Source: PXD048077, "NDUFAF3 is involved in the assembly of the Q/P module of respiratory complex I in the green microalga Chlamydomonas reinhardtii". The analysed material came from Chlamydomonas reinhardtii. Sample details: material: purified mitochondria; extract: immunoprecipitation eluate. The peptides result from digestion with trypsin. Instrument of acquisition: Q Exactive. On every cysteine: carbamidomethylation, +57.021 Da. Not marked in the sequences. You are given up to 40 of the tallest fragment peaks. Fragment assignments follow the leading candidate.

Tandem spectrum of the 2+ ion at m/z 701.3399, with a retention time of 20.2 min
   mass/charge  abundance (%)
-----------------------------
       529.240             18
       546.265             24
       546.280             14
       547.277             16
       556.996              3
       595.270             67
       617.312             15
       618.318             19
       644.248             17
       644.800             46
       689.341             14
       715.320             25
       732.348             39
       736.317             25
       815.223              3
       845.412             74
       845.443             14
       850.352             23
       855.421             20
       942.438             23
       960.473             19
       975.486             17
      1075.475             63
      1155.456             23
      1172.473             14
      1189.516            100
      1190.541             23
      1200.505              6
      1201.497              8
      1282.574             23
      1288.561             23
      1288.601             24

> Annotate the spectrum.
y4 (546.280) | y5 (617.312) | y6 (732.348) | y7 (845.412) | y9 (1075.475) | y10 (1189.516) | y10(2+) (595.270) | y11 (1288.601) | y11(2+) (644.800) | y6-NH3 (715.320) | y8-H2O (942.438) | y9-H2O(2+) (529.240)

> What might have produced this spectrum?
IVNDDLDAAYHR - 99%

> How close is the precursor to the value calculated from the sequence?
-2.3 ppm, based on a calculated m/z of 701.3415.

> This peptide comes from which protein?
Guanylate kinase 1 (CHLRE_08g377350v5, A0A2K3DHS7), residues 925 to 936.